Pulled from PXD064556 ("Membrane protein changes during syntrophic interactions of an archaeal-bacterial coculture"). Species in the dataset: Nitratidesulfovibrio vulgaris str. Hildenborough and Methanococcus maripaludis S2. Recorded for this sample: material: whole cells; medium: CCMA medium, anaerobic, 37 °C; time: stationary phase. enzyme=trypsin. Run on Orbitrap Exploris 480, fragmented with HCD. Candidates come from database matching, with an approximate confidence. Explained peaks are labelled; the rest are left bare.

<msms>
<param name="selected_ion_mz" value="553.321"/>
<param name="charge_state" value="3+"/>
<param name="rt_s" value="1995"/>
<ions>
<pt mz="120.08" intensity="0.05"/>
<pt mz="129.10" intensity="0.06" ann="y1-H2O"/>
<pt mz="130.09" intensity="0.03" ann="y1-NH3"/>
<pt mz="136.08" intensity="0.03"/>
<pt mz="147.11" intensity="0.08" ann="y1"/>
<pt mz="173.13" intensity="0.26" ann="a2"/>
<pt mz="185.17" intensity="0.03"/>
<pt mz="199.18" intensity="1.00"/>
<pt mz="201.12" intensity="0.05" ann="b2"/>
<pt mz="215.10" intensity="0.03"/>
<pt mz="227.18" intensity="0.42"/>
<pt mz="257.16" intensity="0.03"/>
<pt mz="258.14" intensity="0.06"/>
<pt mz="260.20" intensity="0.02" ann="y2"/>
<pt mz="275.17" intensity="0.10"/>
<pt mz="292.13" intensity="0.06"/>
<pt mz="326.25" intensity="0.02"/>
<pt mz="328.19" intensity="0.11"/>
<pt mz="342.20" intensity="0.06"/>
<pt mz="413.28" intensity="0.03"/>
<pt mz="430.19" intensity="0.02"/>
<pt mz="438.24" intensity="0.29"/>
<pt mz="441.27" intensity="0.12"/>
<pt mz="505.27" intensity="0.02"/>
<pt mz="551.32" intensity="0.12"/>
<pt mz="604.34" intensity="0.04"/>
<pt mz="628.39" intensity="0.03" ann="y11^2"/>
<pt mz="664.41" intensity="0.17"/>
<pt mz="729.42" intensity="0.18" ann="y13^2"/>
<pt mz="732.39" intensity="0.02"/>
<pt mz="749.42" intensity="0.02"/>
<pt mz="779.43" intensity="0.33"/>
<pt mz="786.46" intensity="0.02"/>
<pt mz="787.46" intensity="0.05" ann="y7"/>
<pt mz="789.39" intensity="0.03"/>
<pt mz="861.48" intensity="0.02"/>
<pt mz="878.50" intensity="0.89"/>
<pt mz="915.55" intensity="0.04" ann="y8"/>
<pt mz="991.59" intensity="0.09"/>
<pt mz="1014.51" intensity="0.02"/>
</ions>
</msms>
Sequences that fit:
1) SLSDINLKIDDIALK | good, 90%
Modified residues: none; Chemical formula: C73H128N18O25; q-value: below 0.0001; Organism: Methanococcus maripaludis; Observed mass: 1656.941 Da
Likely co-fragmented peptide: LIVDLIYQK (2+), giving 227.18 b2, 275.17 y2, 326.25 b3, 438.24 y3, 441.27 b4, 551.32 y4, 664.41 y5, 779.43 y6, 878.50 y7, 991.59 y8